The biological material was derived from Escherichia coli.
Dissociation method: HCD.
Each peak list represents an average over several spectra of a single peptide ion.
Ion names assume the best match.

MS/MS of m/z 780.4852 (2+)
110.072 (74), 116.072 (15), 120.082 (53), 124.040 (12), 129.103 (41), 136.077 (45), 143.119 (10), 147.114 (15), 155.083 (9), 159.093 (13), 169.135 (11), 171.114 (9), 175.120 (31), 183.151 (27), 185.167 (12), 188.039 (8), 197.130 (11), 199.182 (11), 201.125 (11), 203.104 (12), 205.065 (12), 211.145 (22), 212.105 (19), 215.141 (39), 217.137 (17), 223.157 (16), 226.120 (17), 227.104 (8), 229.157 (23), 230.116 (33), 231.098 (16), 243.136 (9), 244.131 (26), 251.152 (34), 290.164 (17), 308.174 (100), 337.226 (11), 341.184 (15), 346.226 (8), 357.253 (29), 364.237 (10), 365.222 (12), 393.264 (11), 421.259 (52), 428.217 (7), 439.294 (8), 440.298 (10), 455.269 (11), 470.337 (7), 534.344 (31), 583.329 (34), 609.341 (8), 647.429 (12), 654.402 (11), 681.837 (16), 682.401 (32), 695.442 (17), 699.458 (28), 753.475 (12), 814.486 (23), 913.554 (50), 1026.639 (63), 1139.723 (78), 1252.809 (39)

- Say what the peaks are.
  110.072 [imm. H] | 143.119 [a_2] | 171.114 [b_2] | 175.120 [y_1] | 223.157 [int HL-CO] | 251.152 [int HL] | 290.164 [b_3-H2O] | 308.174 [b_3] | 364.237 [int HLL] | 393.264 [a_4] | 421.259 [b_4] | 534.344 [b_5] | 647.429 [b_6] | 695.442 [y_12++] | 699.458 [y_6] | 814.486 [y_7] | 913.554 [y_8] | 1026.639 [y_9] | 1139.723 [y_10] | 1252.809 [y_11]

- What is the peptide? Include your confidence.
  AVHLLIVDALNLIR [confident]

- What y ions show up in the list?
  y1, y6, y7, y8, y9, y10, y11 and y12.

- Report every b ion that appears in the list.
  b2, b3, b4, b5 and b6.